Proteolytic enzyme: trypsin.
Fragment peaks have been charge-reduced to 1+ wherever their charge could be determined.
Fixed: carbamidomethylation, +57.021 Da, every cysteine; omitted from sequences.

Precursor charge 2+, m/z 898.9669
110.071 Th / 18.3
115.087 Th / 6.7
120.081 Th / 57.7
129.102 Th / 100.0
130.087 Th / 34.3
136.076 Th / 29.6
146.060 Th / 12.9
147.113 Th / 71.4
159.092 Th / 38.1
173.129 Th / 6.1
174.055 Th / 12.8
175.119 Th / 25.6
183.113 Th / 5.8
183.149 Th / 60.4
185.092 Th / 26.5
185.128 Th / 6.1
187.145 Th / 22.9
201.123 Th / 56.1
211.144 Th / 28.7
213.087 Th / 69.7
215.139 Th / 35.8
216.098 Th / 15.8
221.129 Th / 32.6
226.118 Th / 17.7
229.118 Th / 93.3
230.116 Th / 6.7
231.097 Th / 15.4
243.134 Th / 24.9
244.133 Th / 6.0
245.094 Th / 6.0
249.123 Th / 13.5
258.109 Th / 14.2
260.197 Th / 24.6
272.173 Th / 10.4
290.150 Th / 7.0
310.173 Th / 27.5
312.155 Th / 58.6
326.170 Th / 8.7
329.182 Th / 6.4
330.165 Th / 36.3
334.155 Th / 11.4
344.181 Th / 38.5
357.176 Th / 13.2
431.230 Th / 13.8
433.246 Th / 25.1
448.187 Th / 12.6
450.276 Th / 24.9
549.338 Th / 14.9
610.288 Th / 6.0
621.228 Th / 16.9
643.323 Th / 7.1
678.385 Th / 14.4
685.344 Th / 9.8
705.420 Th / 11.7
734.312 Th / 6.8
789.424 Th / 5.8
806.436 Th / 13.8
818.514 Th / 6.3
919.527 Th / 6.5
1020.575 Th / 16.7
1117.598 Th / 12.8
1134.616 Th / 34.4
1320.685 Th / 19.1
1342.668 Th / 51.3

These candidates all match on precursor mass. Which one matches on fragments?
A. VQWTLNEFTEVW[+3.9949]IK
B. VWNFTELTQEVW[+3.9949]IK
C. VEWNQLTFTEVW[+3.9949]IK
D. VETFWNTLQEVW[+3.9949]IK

Result: D, VETFWNTLQEVW[+3.9949]IK. The matched b and y ions number 5 for A, 7 for B, 6 for C and 12 for D.

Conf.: very likely, 90%
Labelled peaks:
mz,ion
120.081,immonium F
129.102,y1-H2O
130.087,y1-NH3
147.113,y1
159.092,immonium W
187.145,int. TL-CO
201.123,a2
213.087,int. ET-H2O
215.139,int. TL
216.098,int. NT
221.129,int. TF-CO
229.118,b2
231.097,int. ET
249.123,int. TF
258.109,int. QE
260.197,y2
290.150,int. VW[+3.9949]
312.155,b3-H2O
329.182,int. NTL
330.165,b3
334.155,int. FW
357.176,int. QEV
433.246,y3-NH3
450.276,y3
549.338,y4
678.385,y5
789.424,y6-NH3
806.436,y6
919.527,y7
1020.575,y8
1117.598,y9-NH3
1134.616,y9
1320.685,y10